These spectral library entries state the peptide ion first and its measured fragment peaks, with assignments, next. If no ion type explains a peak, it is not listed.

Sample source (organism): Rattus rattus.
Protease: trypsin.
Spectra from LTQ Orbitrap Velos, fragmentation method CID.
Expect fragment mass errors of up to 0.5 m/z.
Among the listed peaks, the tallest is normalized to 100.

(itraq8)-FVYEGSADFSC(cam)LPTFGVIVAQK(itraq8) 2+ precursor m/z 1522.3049
- 451.3: 18 "y1"
- 452.3: 16 "b1"
- 551.4: 20 "b2"
- 552.3: 6 "b2 13C"
- 562.4: 6 "y2-NH3"
- 650.5: 30 "y3"
- 714.4: 21 "b3"
- 843.5: 32 "b4"
- 862.6: 28 "y5"
- 900.7: 10 "b5"
- 987.6: 8 "b6"
- 1018.8: 20 "y7"
- 1019.8: 8 "y7 13C"
- 1040.6: 10 "b7-H2O"
- 1058.6: 11 "b7"
- 1173.6: 77 "b8"
- 1174.6: 35 "b8 13C"
- 1266.9: 6 "y9"
- 1292.8: 7 "a9"
- 1320.7: 26 "b9"
- 1321.7: 9 "b9 13C"
- 1346.8: 7 "y10-NH3"
- 1363.8: 94 "y10"
- 1364.8: 40 "y10 13C"
- 1389.7: 12 "b10-H2O"
- 1407.6: 14 "b10"
- 1549.7: 13 "b11-H2O"
- 1550.7: 8 "b11-H2O 13C"
- 1567.7: 33 "b11"
- 1568.7: 17 "b11 13C"
- 1636.8: 13 "y12"
- 1637.8: 7 "y12 13C"
- 1662.7: 10 "b12-H2O"
- 1680.8: 100 "b12"
- 1681.8: 59 "b12 13C"
- 1724.0: 16 "y13"
- 1871.1: 41 "y14"
- 1872.3: 37 "y14 13C"
- 1879.0: 6 "b14"
Estimated confidence: 0.99

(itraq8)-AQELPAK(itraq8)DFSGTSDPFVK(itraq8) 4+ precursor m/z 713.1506
- 376.4: 4 "b1"
- 397.9: 37 "y4^2"
- 451.4: 100 "y1"
- 452.4: 15 "y1 13C"
- 550.4: 52 "y2"
- 551.4: 10 "y2 13C"
- 633.3: 20 "b3"
- 634.3: 5 "b3 13C"
- 674.3: 13 "b7^2"
- 680.4: 13 "y3-NH3"
- 718.5: 5 "a4"
- 746.5: 24 "b4"
- 747.5: 7 "b4 13C"
- 794.6: 55 "y4"
- 795.6: 17 "y4 13C"
- 805.3: 14 "b9^2"
- 848.4: 9 "b10^2"
- 877.3: 13 "b11^2"
- 909.6: 9 "y5"
- 927.5: 4 "b12^2"
- 971.3: 12 "b13^2"
- 996.5: 4 "y6"
- 1019.8: 10 "b14-H2O^2"
- 1028.8: 85 "b14^2"
- 1053.0: 11 "y14^2"
- 1150.9: 22 "b16^2"
Estimated confidence: 0.99

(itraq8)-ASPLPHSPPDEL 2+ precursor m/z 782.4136
- 376.3: 10 "b1"
- 445.3: 5 "b2-H2O"
- 463.3: 9 "b2"
- 473.2: 9 "y4"
- 552.2: 3 "y5-H2O"
- 570.3: 100 "y5"
- 571.3: 16 "y5 13C"
- 639.3: 3 "y6-H2O"
- 645.5: 7 "a4"
- 652.5: 14 "b10^2"
- 657.3: 19 "y6"
- 658.4: 3 "y6 13C"
- 673.5: 33 "b4"
- 674.5: 5 "b4 13C"
- 717.0: 13 "b11^2"
- 873.4: 5 "y8-H2O"
- 879.6: 5 "a6"
- 891.5: 18 "y8"
- 892.5: 5 "y8 13C"
- 907.6: 40 "b6"
- 908.5: 7 "b6 13C"
- 966.6: 10 "a7"
- 976.6: 28 "b7-H2O"
- 994.6: 62 "b7"
- 995.6: 14 "b7 13C"
- 1083.5: 2 "y10-H2O"
- 1101.5: 8 "y10"
- 1102.6: 3 "y10 13C"
- 1188.6: 9 "y11"
- 1189.6: 2 "y11 13C"
Estimated confidence: 0.99

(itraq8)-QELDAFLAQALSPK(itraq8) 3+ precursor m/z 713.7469
- 451.4: 12 "y1"
- 452.4: 2 "y1 13C"
- 504.9: 10 "b6^2"
- 530.4: 2 "y2-H2O"
- 548.4: 100 "y2"
- 549.4: 19 "y2 13C"
- 561.4: 23 "b7^2"
- 597.0: 26 "b8^2"
- 617.4: 3 "y3-H2O"
- 635.5: 41 "y3"
- 636.5: 10 "y3 13C"
- 661.1: 13 "b9^2"
- 675.4: 2 "b3"
- 687.6: 4 "b10-H2O^2"
- 730.5: 5 "y4-H2O"
- 748.6: 33 "y4"
- 749.6: 8 "y4 13C"
- 753.2: 34 "b11^2"
- 787.7: 13 "b12-H2O^2"
- 790.5: 5 "b4"
- 796.7: 53 "b12^2"
- 801.7: 4 "y5-H2O"
- 819.6: 8 "y5"
- 820.6: 3 "y5 13C"
- 861.4: 13 "b5"
- 862.5: 4 "b5 13C"
- 947.6: 2 "y6"
- 1008.6: 23 "b6"
- 1009.6: 10 "b6 13C"
- 1121.6: 11 "b7"
- 1122.6: 6 "b7 13C"
- 1192.7: 11 "b8"
- 1193.7: 5 "b8 13C"
- 1320.7: 2 "b9"
Estimated confidence: 0.99